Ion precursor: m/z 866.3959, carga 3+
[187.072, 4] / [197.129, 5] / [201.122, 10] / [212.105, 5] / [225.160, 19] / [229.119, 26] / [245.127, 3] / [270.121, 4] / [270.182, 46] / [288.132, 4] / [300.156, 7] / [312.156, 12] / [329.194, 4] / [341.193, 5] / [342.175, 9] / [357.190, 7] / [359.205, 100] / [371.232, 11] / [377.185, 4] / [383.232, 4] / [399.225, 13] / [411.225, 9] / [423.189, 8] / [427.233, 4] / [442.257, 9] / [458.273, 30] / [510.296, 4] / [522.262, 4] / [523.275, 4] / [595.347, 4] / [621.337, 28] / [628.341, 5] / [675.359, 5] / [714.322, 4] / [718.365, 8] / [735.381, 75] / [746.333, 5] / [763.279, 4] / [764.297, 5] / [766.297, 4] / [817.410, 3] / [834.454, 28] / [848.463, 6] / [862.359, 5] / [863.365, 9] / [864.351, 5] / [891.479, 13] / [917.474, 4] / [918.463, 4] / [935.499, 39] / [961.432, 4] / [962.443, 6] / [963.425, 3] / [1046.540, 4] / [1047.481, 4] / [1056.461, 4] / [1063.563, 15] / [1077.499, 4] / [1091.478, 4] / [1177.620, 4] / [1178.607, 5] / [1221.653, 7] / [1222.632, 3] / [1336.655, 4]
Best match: GLVEPVDVVDNADGTQTVNYVPSR with an iron(III) ion in place of three protons (+52.911 Da) (unlocalised)
Est. probability: 0.90
Protein match: Filamin-A (FLNA, P21333); Residues: 1492-1515; Precursor neutral mass: 2596.166 Da
Annotated peaks: 187.072: internal AD; 197.129: internal PV; 201.122: internal TV; 229.119: internal VE; 245.127: y2-NH3; 270.182: b3; 341.193: y3-H2O; 342.175: y3-NH3; 359.205: y3; 371.232: a4; 377.185: internal VNY; 399.225: b4; 458.273: y4; 523.275: y9-H2O²⁺; 595.347: b6; 621.337: y5; 735.381: y6; 763.279: b7; 834.454: y7; 862.359: b8; 918.463: y8-NH3; 935.499: y8; 961.432: b9; 1046.540: y9-NH3; 1063.563: y9; 1091.478: y20-NH3²⁺; 1336.655: y12

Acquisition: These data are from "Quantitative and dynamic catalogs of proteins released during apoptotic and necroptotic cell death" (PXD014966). The material is from Homo sapiens. The study maps proteins released by human myeloid cells undergoing TNF-induced apoptosis or necroptosis using label-free proteomics in time-course experiments. These runs are total proteomes of cells treated with vehicle, a caspase inhibitor, or TNF plus a SMAC mimetic for 1 to 7 hours. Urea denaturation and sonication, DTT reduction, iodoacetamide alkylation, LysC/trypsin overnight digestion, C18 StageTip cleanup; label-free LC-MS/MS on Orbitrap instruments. Recorded for this sample: time: 7 h; method: label-free. The proteins had been digested by trypsin. The peptide ions were fragmented by HCD.